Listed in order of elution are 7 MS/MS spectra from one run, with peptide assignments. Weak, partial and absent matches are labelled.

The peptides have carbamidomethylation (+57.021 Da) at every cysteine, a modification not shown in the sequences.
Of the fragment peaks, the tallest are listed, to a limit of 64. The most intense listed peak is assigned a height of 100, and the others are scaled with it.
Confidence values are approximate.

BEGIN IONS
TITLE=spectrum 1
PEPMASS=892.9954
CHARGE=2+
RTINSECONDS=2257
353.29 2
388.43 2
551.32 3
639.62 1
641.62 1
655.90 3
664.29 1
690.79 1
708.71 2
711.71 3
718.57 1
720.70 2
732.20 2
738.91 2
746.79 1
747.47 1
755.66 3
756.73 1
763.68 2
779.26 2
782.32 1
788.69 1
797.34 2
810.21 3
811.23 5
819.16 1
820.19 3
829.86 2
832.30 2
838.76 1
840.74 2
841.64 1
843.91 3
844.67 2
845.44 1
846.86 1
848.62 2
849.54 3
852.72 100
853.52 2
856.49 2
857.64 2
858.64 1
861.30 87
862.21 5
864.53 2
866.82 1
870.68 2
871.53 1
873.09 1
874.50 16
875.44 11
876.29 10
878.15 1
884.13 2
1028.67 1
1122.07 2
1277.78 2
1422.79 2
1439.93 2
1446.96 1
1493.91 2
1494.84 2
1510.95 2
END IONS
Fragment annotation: 1510.95 b12, 353.29 b3-NH3, 849.54 b7-H2O
Putative peptide: QLQLQQQR(me2)M(ox)QLAQK - 35%

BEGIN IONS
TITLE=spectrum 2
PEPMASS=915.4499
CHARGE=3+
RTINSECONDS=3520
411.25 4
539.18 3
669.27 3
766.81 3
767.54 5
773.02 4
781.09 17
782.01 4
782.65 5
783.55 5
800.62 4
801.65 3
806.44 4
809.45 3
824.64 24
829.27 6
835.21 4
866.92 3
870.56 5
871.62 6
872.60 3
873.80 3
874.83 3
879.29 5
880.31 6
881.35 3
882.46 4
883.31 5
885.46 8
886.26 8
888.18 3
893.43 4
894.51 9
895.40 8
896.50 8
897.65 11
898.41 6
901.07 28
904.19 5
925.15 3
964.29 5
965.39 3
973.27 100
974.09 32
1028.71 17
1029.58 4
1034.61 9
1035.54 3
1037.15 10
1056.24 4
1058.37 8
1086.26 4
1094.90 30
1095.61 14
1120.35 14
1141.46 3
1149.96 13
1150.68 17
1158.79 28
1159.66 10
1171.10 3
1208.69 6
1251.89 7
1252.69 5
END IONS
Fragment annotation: 1034.61 y10, 781.09 y15(2+), 824.64 y16(2+) +S, 973.27 y19(2+) +PSL, 1037.15 y20(2+) +Q, 1094.90 y21(2+) +D, 1158.79 y22(2+) +Q, 897.65 b8, 411.25 b4-H2O, 1149.96 y22-H2O(2+) or y22-NH3(2+), 1035.54 y10 M+1
Putative peptide: ELSVQDQPSLSPTSLQN(deam)SSSHTTTAK - 65% or ELSVQDQPSLSPTSLQ(deam)NSSSHTTTAK - 10%
The fragments leave the site open.

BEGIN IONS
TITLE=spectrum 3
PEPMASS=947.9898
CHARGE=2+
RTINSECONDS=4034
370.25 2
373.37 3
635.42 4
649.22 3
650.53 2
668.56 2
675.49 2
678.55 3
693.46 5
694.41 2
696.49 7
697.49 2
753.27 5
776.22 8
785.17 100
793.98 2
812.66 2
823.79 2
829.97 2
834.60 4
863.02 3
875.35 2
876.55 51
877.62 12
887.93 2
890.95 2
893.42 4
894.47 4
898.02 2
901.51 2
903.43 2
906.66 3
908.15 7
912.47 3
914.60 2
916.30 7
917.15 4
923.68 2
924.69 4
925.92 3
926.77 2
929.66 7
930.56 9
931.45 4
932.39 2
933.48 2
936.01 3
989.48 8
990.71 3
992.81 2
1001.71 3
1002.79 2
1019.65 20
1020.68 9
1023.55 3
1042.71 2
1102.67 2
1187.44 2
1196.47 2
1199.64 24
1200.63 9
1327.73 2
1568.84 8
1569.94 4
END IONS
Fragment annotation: 373.37 y3 +PTR, 635.42 y5 +M(ox)D, 876.55 y8 +PSG, 989.48 y9 +L, 1199.64 y11 +PL, 1327.73 y12 +Q, 1568.84 y15 +PGS, 785.17 y15(2+), 834.60 y16(2+) +V, 863.02 y17(2+) +G, 696.49 b8, 906.66 b10 +PL, 1019.65 b11 +L, 678.55 b8-H2O, 1001.71 b11-H2O, 668.56 a8, 697.49 b8 M+1, 877.62 y8 M+1, 1002.79 b11-H2O M+1, 1020.68 b11 M+1, 1200.63 y11 M+1, 1569.94 y15 M+1
Putative peptide: LGGVPGSQPLLPSGM(ox)DPTR - 99%
Molecular formula: C81H135N23O27S | Calculated monoisotopic mass: 1893.9618 Da | Precursor error: +1.7 ppm | Source protein: Single-stranded DNA-binding protein 2 (SSBP2, P81877) | Protein positions: 146-164 | Order not shown by the fragments: L1-G2, P5-S7, P9-L10, P12-G14, M15-D16, P17-R19

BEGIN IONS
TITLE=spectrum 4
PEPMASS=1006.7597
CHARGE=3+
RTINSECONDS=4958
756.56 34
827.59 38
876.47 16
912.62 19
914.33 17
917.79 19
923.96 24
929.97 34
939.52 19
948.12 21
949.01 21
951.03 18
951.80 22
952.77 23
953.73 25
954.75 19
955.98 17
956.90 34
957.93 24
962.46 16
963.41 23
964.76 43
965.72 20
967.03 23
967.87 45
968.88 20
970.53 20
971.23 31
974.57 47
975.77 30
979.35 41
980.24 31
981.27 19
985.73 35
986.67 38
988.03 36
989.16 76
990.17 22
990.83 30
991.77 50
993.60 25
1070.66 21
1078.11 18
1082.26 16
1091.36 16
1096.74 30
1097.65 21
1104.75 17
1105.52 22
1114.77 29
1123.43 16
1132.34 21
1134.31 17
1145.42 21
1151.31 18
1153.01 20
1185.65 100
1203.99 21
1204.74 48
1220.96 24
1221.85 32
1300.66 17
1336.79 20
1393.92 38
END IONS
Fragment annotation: 756.56 y7, 827.59 y8 +A, 1070.66 y10 +GW, 1185.65 y11 +D, 1300.66 y12 +D, 876.47 b7, 991.77 b8 +D, 917.79 b15(2+), 1096.74 b18(2+) +DGW, 1132.34 b19(2+) +A, 1393.92 b24(2+)
Putative peptide: EDNLKEFDQLDQENDDGWAGAHEEVD - 65%

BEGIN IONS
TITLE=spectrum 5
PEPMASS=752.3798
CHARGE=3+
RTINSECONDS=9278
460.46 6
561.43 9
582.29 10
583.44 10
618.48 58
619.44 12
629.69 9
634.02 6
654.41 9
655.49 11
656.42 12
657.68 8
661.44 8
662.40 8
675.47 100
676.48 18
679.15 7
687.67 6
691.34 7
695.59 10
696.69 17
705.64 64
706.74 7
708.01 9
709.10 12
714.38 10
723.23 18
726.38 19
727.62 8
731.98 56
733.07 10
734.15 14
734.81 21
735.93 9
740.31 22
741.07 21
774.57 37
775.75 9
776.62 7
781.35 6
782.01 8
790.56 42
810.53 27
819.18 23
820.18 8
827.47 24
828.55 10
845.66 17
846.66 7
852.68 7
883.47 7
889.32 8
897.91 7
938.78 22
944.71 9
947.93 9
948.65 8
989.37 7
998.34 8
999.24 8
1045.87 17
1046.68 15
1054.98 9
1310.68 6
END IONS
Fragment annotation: 947.93 y18(2+), 998.34 y19(2+) +T, 561.43 b5, 675.47 b13(2+), 731.98 b14(2+) +L, 618.48 b6 or b12(2+)
Putative peptide: EMTAKGSTGMEILLSTLEN(deam)TK - 50% or EMTAKGSTGMEILLSTLENTK selected as M+1 - 10%
A deamidated peptide is hard to tell from a heavier isotope of the unmodified one.

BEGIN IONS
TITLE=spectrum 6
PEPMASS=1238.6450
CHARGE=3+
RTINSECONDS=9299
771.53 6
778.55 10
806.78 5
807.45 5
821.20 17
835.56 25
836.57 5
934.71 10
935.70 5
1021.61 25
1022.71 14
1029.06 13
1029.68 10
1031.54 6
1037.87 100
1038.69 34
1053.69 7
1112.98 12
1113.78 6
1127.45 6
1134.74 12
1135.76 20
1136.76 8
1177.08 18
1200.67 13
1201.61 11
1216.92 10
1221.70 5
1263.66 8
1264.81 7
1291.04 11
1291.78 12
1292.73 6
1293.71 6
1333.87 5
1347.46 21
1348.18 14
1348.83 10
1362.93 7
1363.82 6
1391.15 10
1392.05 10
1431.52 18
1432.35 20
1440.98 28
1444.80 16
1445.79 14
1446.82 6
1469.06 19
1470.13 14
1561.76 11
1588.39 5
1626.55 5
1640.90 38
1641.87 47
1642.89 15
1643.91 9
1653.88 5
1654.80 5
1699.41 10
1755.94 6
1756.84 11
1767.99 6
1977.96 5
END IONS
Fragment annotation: 778.55 y7, 835.56 y8 +G, 934.71 y9 +V, 1021.61 y10 +S, 1134.74 y11 +L, 1263.66 y12 +E, 1362.93 y13 +V, 1653.88 y15 +YQ, 1037.87 y19(2+), 1135.76 y21(2+) +PV, 1200.67 b10, 1444.80 b12 +PF, 771.53 b13(2+) +P, 1640.90 b14 +V, 821.20 b14(2+), 1112.98 b19(2+), 1291.04 b22(2+) +QVE, 1347.46 b23(2+) +L, 1391.15 b24(2+) +S, 1469.06 b26(2+) +VG, 1561.76 b28(2+) +GQ, 1431.52 b25-H2O(2+), 1177.08 y30(3+) or b20(2+), 836.57 y8 M+1, 935.70 y9 M+1, 1022.71 y10 M+1, 1201.61 b10 M+1, 1264.81 y12 M+1, 1363.82 y13 M+1, 1445.79 b12 M+1, 1641.87 b14 M+1, 1654.80 y15 M+1
Putative peptide: GGAYPPR(me2)YFYPFPVPPLLYQVELSVGGQQFNGK - 65%

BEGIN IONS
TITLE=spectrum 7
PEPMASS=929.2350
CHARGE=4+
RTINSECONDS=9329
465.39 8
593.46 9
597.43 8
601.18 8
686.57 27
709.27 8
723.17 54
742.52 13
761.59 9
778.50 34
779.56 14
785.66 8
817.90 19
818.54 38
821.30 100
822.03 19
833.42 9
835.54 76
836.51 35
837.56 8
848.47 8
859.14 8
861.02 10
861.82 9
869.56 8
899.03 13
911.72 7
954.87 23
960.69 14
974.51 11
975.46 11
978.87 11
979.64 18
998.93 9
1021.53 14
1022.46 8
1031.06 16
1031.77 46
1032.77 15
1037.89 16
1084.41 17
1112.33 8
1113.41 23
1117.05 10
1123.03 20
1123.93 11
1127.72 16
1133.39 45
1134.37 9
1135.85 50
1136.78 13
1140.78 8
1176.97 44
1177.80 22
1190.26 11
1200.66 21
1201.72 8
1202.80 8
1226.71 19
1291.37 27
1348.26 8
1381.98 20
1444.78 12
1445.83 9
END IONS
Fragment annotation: 465.39 y4, 593.46 y5 +Q, 778.50 y7 +GQ, 835.54 y8 +G, 1021.53 y10 +SV, 1037.89 y19(2+), 1135.85 y21(2+) +PV, 1123.03 y29(3+), 1200.66 b10, 601.18 b10(2+), 1444.78 b12 +PF, 723.17 b12(2+), 821.30 b14(2+) +PV, 869.56 b15(2+) +P, 974.51 b17(2+) +PL, 1031.06 b18(2+) +L, 1176.97 b20(2+) +YQ, 1381.98 b24-H2O(2+), 779.56 y7 M+1, 836.51 y8 M+1, 1022.46 y10 M+1, 1201.72 b10 M+1, 1445.83 b12 M+1
Putative peptide: GGAYPPR(me2)YFYPFPVPPLLYQVELSVGGQQFNGK - 75%

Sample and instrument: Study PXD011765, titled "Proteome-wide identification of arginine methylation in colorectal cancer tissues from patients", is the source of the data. The biological source of the sample is Homo sapiens. Proteins were digested with trypsin. The measurements used LTQ Orbitrap Velos as the mass spectrometer and CID for fragmentation. MS2 resolution: low (0.5 m/z tolerance).